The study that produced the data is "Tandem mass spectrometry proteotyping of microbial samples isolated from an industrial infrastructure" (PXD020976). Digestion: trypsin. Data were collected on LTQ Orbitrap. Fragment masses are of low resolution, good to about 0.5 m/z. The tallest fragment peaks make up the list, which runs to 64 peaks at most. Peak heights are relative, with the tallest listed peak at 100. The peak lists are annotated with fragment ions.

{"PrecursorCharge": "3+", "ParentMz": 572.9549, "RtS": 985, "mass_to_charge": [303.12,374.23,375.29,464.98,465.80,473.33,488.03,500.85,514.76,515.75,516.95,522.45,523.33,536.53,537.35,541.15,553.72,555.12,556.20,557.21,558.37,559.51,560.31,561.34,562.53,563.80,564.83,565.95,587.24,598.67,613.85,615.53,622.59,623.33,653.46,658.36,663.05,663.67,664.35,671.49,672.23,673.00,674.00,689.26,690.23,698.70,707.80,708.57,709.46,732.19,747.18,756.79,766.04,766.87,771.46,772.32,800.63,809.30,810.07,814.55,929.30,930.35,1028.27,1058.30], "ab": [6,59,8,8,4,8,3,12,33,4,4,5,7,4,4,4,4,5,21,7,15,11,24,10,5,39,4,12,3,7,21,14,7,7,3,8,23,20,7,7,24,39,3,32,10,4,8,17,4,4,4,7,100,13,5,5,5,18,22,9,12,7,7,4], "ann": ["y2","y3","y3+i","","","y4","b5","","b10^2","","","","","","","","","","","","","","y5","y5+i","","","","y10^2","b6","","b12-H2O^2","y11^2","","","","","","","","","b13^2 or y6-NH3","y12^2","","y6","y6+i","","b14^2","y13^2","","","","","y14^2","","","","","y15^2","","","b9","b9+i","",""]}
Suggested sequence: VSDADVDRAVESVAQR (prob. 99%)
Modified residues: none; Formula: C69H117N23O28; Calculated mass: 1715.8438 Da; Precursor error: -0.6 ppm; From protein: Chaperone SurA (surA, A0A7X2HL35)